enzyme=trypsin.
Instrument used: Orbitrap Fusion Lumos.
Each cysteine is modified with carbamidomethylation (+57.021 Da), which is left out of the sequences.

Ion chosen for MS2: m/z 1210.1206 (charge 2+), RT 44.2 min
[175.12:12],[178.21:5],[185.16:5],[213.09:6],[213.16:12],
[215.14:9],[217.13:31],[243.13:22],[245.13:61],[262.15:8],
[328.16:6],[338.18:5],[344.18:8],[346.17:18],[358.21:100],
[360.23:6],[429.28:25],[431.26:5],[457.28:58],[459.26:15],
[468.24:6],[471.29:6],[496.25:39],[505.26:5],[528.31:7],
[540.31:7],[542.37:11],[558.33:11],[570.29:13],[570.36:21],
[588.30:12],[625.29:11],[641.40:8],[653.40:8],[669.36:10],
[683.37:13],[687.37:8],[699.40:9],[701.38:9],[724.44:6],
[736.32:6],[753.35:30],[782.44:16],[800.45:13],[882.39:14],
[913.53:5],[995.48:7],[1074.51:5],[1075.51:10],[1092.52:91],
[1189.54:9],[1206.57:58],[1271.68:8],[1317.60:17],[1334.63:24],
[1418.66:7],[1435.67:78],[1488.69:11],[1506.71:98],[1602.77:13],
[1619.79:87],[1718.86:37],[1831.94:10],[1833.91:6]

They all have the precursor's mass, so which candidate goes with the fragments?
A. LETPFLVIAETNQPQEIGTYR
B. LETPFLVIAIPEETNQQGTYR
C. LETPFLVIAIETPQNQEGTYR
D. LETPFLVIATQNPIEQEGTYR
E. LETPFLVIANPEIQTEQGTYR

D (LETPFLVIATQNPIEQEGTYR). In terms of matched b and y ions, the counts are 14 for A, 14 for B, 17 for C, 21 for D and 15 for E.

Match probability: 0.99
What each peak is:
m/z 358.21: internal PFL
m/z 1506.71: y13
m/z 1092.52: y9
m/z 1619.79: y14
m/z 1435.67: y12
m/z 245.13: internal PF
m/z 457.28: internal PFLV
m/z 1206.57: y10
m/z 496.25: y4
m/z 1718.86: y15
m/z 217.13: internal PF-CO
m/z 753.35: y6
m/z 1334.63: y11
m/z 243.13: b2
m/z 570.36: internal PFLVI
m/z 346.17: internal TPF
m/z 1317.60: y11-NH3
m/z 782.44: b7-H2O
m/z 459.26: internal TPFL
m/z 882.39: y7
m/z 800.45: b7
m/z 1602.77: y14-NH3
m/z 683.37: b6-H2O
m/z 570.29: b5-H2O
m/z 175.12: y1
m/z 588.30: b5
m/z 213.16: internal LV
m/z 1488.69: y13-H2O
m/z 625.29: y5
m/z 1831.94: y16
m/z 1075.51: y9-NH3
m/z 701.38: b6
m/z 215.14: a2
m/z 1189.54: y10-NH3
m/z 344.18: b3
m/z 641.40: internal PFLVIA
m/z 995.48: y8
m/z 328.16: internal TPF-H2O
m/z 468.24: internal PIEQ
m/z 360.23: internal FLV
m/z 736.32: y6-NH3
m/z 338.18: y2
m/z 185.16: internal LV-CO
m/z 913.53: b8
m/z 1074.51: y9-H2O